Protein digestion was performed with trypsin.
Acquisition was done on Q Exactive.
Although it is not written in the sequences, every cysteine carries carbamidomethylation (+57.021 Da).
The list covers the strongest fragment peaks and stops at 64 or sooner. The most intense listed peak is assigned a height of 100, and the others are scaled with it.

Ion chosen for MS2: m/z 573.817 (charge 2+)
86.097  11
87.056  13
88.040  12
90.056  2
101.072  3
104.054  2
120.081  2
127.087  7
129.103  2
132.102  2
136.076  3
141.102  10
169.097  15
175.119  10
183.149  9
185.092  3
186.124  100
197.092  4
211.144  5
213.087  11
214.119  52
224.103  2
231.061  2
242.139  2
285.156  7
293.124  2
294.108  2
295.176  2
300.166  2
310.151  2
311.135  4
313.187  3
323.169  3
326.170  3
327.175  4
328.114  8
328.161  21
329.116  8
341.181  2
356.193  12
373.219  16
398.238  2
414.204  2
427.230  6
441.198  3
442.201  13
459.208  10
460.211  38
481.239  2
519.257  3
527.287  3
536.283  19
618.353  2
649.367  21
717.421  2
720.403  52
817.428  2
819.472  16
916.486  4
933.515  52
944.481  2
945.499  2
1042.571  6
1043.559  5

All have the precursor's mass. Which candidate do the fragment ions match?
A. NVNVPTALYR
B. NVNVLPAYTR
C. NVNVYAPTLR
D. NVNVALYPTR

D fits best. Matched b and y ions per candidate: 7 for A, 7 for B, 7 for C and 10 for D.

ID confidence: 99%
Marked peaks: 86.097 is imm. L/I | 87.056 is a1 | 136.076 is imm. Y | 175.119 is y1 | 186.124 is a2 | 197.092 is b2-NH3 | 214.119 is b2 | 285.156 is internal NVA | 300.166 is a3 | 310.151 is b3-H2O | 311.135 is b3-NH3 | 313.187 is internal VNV | 328.161 is b3 | 356.193 is y3-NH3 | 373.219 is y3 | 398.238 is internal NVAL | 427.230 is b4 | 481.239 is b5-NH3 | 519.257 is y4-NH3 | 536.283 is y4 | 649.367 is y5 | 720.403 is y6 | 819.472 is y7 | 916.486 is y8-NH3 | 933.515 is y8